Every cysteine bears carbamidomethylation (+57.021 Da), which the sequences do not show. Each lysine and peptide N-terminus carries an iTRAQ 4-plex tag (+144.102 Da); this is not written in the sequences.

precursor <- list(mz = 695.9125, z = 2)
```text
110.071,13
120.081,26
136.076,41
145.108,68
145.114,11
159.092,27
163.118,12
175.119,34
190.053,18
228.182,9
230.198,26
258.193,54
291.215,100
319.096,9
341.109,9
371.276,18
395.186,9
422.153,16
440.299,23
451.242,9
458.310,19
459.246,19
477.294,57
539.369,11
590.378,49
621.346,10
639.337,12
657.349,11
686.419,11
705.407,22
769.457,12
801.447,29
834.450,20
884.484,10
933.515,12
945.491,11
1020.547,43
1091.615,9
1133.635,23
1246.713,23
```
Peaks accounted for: [(291.215, "y1 +K"), (477.294, "y2 +W"), (590.378, "y3 +L"), (705.407, "y4 +D"), (834.450, "y5 +E"), (933.515, "y6 +V"), (1020.547, "y7 +S"), (1133.635, "y8 +I"), (258.193, "b1 +L"), (371.276, "b2 +I"), (458.310, "b3 +S"), (686.419, "b5 +VE"), (801.447, "b6 +D"), (440.299, "b3-H2O"), (539.369, "b4-H2O"), (230.198, "a1"), (159.092, "imm(W)"), (145.108, "cleaved tag")]
Candidate: LISVEDLWK, secure, 99%
Mods: only the fixed ones | Elemental formula: C60[13C]6H107N13[15N]2O17 | Cleavages seen: 8 of 8 | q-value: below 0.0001 | Protein's organism: Mus musculus | Residues whose order the peaks leave open: none

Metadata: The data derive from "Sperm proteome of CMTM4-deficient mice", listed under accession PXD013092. The sample is from Mus musculus. Recorded for this sample: material: sperm; itraq mix: Cmtm4 knockout and wild type. Protein digestion was performed with trypsin. Instrument = Q Exactive.